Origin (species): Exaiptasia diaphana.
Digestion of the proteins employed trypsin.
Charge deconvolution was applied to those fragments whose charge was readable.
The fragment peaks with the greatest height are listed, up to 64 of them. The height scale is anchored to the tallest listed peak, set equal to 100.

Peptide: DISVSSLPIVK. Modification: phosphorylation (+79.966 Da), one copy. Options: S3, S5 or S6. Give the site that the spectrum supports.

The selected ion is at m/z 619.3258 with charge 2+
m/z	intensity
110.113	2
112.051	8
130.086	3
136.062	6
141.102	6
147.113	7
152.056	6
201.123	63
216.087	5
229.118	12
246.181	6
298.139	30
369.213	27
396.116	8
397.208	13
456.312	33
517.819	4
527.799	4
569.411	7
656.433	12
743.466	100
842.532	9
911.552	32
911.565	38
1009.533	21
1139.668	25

The modification is located at S3, i.e. DIS(+79.97)VSSLPIVK. Looking at b(3) at 396.116, y(7) at 743.466 and y(8) at 842.532, the match is with S3, not with S5. The ion evidence from y(6) at 656.433, y(7) at 743.466 and y(8) at 842.532 matches a modified S3 and not a modification on S6.

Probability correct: 0.99
Fragment ions: 147.113 (y(1)), 246.181 (y(2)), 656.433 (y(6)), 743.466 (y(7)), 842.532 (y(8)), 1009.533 (y(9)), 229.118 (b(2)), 396.116 (b(3)), 130.086 (y(1)-NH3), 911.552 (y(9)-H3PO4), 298.139 (b(3)-H3PO4), 397.208 (b(4)-H3PO4), 201.123 (a(2))